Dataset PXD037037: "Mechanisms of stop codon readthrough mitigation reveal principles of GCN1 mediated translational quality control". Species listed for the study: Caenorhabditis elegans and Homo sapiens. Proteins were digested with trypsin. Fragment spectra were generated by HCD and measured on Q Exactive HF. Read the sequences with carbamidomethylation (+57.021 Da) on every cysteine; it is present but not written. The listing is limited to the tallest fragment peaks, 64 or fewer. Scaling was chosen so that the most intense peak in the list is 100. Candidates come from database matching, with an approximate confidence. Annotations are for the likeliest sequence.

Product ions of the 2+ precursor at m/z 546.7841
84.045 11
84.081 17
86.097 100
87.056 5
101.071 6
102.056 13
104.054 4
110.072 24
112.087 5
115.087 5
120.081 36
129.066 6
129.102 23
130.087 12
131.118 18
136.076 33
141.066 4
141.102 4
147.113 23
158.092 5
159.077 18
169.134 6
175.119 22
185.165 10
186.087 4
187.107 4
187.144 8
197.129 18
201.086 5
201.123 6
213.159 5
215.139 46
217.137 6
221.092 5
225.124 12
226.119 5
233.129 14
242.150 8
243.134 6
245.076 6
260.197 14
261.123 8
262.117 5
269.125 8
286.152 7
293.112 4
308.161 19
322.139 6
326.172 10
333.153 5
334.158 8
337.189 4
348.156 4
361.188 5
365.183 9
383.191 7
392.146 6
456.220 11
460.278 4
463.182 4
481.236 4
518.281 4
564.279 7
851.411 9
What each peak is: 84.045 imm. E-H2O, 84.081 imm. K-NH3, 86.097 imm. L/I, 101.071 imm. Q, 102.056 imm. E, 120.081 imm. F, 129.102 y(1)-H2O, 130.087 y(1)-NH3, 147.113 y(1), 225.124 b(2)-NH3, 242.150 b(2), 260.197 y(2), 348.156 internal EFA, 392.146 internal DEF, 460.278 y(4), 463.182 internal DEFA, 481.236 y(8)-H2O++, 851.411 y(7)
Hits:
1. LQDEFAELK: strong, 95%
Matched intensity: 41%; Cleavages seen: 4 of 8; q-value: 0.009; Taxon: Caenorhabditis elegans; Observed mass: 1091.554 Da; Stretches of unproven order: L1-Q2, D3-F5, A6-E7